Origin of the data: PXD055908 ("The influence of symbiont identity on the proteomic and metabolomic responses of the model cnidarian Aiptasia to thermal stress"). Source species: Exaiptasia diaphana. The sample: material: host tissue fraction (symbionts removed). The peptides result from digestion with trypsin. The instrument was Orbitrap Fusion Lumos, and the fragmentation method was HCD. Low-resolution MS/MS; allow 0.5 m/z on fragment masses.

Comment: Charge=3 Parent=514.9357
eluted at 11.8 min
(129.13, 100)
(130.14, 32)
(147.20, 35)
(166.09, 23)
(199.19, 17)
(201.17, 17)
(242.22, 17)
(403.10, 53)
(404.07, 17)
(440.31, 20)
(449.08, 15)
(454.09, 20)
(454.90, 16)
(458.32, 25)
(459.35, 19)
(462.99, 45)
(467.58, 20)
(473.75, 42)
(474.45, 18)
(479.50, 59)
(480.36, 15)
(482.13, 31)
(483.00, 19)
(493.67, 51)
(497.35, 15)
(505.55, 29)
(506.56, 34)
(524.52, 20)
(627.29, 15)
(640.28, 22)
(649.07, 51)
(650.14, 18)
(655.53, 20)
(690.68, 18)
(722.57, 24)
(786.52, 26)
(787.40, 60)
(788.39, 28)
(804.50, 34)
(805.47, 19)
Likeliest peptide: VM[Oxidation]KQVHPDTGISSK
Reliability: 0.90
Calculated mass: 1541.7872 Da
Precursor mass error: -1.2 ppm
Explained intensity: 32%
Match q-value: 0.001
Order not fixed by the main ion series: K3-H6, P7-S12
Marked peaks: 129.13 = y1-H2O, 147.20 = y1, 403.10 = y8(2+), 482.13 = y13(3+), 649.07 = y12(2+), 655.53 = b12(2+), 722.57 = y13(2+), 804.50 = y8, 805.47 = y8+i